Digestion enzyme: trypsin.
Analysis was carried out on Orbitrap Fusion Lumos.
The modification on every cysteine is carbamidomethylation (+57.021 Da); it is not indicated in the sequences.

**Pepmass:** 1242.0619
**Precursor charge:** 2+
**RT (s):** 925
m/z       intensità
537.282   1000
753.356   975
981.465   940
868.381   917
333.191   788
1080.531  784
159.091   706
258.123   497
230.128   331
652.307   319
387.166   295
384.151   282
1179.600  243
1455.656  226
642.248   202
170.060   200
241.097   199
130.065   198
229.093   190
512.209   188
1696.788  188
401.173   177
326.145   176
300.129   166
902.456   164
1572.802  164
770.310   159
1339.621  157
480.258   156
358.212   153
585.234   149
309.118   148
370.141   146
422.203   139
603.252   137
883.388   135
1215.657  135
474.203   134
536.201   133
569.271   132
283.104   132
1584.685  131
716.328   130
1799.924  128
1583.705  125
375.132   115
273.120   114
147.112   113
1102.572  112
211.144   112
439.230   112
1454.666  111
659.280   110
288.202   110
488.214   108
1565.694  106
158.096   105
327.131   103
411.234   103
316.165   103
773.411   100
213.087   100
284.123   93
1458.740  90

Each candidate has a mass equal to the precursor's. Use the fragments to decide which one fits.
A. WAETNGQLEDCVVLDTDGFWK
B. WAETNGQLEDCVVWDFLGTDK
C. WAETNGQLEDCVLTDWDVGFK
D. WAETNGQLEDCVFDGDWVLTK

A. Compare the matched b and y ions: 18 for A, 12 for B, 11 for C and 11 for D.

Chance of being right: 0.99
Labelled peaks: 147.112 is y1; 159.091 is Imm-W; 230.128 is a2; 258.123 is b2; 273.120 is internal TNG; 300.129 is internal NGQ; 316.165 is y2-NH3; 333.191 is y2; 375.132 is internal DCV; 387.166 is b3; 474.203 is internal DCVV; 480.258 is y3; 488.214 is b4; 537.282 is y4; 585.234 is b5-NH3; 642.248 is b6-NH3; 652.307 is y5; 659.280 is b6; 753.356 is y6; 770.310 is b7-NH3; 868.381 is y7; 883.388 is b8-NH3; 981.465 is y8; 1080.531 is y9; 1179.600 is y10; 1339.621 is y11; 1454.666 is y12; 1565.694 is y13-H2O; 1583.705 is y13; 1696.788 is y14